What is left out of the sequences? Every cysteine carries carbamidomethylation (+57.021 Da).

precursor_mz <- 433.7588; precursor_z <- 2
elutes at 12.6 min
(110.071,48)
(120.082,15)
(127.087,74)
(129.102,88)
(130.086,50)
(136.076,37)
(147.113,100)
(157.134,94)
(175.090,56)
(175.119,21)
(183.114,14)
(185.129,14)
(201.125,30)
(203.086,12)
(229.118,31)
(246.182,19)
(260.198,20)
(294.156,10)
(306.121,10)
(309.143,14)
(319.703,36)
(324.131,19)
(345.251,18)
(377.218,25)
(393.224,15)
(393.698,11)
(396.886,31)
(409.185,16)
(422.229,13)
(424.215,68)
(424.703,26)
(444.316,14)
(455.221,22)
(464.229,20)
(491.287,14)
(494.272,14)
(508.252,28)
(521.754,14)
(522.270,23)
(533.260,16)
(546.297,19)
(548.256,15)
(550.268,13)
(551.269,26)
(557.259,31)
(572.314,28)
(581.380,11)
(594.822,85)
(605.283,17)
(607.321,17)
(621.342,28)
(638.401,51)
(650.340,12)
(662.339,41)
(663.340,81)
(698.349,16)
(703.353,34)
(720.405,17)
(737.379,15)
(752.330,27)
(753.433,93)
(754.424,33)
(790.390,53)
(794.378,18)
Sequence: LN(deam)GHVVVK
Confidence: very strong, 99%
Other possibilities: none close
Modified residues: deamidation on N2 | Calculated mass: 865.5022 Da | Error: +1.0 ppm | Matched intensity: 37% | Bonds covered: 7 of 7 | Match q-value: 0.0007 | Protein match: Malectin (Mlec, Q6ZQI3) | Position in protein: 143-150 | Taxon: Mus musculus | Neutral mass: 865.503 Da
Peaks accounted for:
* 110.07 = imm(H)
* 129.10 = y1-H2O
* 130.09 = y1-NH3
* 147.11 = y1
* 201.13 = a2
* 229.12 = b2
* 246.18 = y2
* 294.16 = internal-GHV
* 319.70 = y6++
* 345.25 = y3
* 377.22 = y7++
* 393.22 = internal-GHVV
* 409.19 = internal-N(deam)GHV
* 444.32 = y4
* 494.27 = a5
* 522.27 = b5
* 581.38 = y5
* 621.34 = b6
* 638.40 = y6
* 720.41 = b7
* 753.43 = y7

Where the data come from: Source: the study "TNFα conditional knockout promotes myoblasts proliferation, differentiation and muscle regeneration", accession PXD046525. Sample organism: Mus musculus. Sample details: material: primary myoblasts; genotype: floxed control (Tnf flox); time: 2 days differentiation; extract: cytoplasmic protein fraction. The protease here was trypsin. MS/MS on Orbitrap Exploris 480, fragmentation by HCD.